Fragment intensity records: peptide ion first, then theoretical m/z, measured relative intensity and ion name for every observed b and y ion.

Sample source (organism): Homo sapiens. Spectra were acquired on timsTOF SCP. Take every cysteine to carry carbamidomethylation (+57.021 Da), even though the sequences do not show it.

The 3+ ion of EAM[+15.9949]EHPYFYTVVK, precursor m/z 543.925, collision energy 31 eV
345.250 | 65 (y3)
446.297 | 94 (y4)
508.776 | 86 (y8^2+)
577.306 | 100 (y9^2+)
609.361 | 63 (y5)
614.224 | 79 (b5)
641.827 | 79 (y10^2+)
715.345 | 84 (y11^2+)
750.863 | 91 (y12^2+)
756.429 | 73 (y6)
919.492 | 43 (y7)
1016.545 | 25 (y8)
1021.408 | 73 (b8)

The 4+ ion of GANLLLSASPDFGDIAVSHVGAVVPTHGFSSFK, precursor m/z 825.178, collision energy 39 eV
243.109 | 75 (b3)
356.193 | 40 (b4)
381.213 | 100 (y3)
469.277 | 32 (b5)
504.251 | 38 (y9^2+)
582.361 | 52 (b6)
669.393 | 33 (b7)
785.412 | 87 (y15^2+)
827.462 | 22 (b9)
970.523 | 97 (y19^2+)
1007.495 | 27 (y9)

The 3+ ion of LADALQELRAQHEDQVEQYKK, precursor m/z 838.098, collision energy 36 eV
371.193 | 62 (b4)
484.277 | 35 (b5)
566.330 | 61 (y4)
652.318 | 92 (y10^2+)
673.862 | 51 (b12^2+)
716.347 | 100 (y11^2+)
794.441 | 61 (y6)
950.979 | 99 (y15^2+)
1015.008 | 56 (y16^2+)
1037.526 | 33 (y8)
1119.543 | 70 (b19^2+)
1166.569 | 33 (y9)
1209.659 | 35 (b11)

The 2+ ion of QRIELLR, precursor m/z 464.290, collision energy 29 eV
285.167 | 38 (b2)
288.203 | 19 (y2)
398.251 | 50 (b3)
401.287 | 41 (y3)
527.294 | 100 (b4)
530.330 | 40 (y4)
640.378 | 44 (b5)
643.414 | 64 (y5)
753.462 | 24 (b6)